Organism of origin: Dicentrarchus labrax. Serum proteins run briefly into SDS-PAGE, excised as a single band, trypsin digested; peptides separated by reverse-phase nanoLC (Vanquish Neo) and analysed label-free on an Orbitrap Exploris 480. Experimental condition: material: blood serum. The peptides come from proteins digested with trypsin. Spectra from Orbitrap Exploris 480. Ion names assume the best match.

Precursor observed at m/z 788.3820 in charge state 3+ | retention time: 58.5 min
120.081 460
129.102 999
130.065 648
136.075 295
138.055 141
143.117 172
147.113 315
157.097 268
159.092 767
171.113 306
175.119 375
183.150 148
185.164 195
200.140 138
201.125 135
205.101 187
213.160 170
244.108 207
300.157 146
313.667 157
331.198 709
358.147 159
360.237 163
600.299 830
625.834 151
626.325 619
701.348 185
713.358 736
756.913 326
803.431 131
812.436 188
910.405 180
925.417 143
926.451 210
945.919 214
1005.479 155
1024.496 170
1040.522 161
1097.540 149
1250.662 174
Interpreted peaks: 175.12 = y1 | 185.16 = a2 | 213.16 = b2 | 313.67 = y5(2+) | 626.33 = y5 | 713.36 = y6 | 812.44 = y7 | 925.42 = b8 | 926.45 = y8 | 1024.50 = b9 | 1097.54 = y10
ID: IVEC[Carbamidomethyl]PDPNVLENGNVSPPQER - 90%
Modified residues: carbamidomethylation on C4
Theoretical neutral mass: 2362.1223 Da
Error: +0.8 ppm
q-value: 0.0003
Precursor neutral mass: 2362.124 Da
Order taken from the database: I1-V2, E3-N8, L10-E11, N12-G13, P17-E20